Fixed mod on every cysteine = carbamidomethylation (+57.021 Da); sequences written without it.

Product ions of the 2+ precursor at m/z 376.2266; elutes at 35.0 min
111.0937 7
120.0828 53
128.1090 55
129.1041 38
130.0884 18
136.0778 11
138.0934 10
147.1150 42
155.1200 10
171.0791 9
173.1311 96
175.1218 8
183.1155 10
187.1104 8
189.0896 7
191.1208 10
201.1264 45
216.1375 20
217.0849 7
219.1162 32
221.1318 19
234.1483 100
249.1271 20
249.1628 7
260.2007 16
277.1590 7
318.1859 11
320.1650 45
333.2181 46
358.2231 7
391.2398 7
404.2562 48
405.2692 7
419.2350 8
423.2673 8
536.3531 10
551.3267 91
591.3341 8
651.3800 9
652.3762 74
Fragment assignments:
* 147.1150 = y1
* 234.1483 = y2
* 333.2181 = y3
* 404.2562 = y4
* 551.3267 = y5
* 652.3762 = y6
* 201.1264 = b2
* 419.2350 = b4
* 129.1041 = y1-H2O
* 130.0884 = y1-NH3
* 216.1375 = y2-H2O
* 183.1155 = b2-H2O
* 173.1311 = a2
* 391.2398 = a4
* 187.1104 = int. VS
* 191.1208 = int. FA-CO
* 219.1162 = int. FA
* 221.1318 = int. TF-CO
* 249.1271 = int. TF
* 318.1859 = int. FAV
* 320.1650 = int. TFA
* 120.0828 = imm F
Proposed peptides:
#1 VTFAVSK (prob. 99%)
Elemental formula: C35H58N8O10; Share of listed intensity explained: 81%; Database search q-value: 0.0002; Order not fixed by the main ion series: none

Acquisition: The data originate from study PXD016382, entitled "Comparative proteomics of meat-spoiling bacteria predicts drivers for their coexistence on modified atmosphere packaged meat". Conditions of this sample: material: bacterial cells; medium: meat simulation medium; time: exponential growth phase. Digest: trypsin. MS instrument: Q Exactive HF-X | fragmentation: HCD.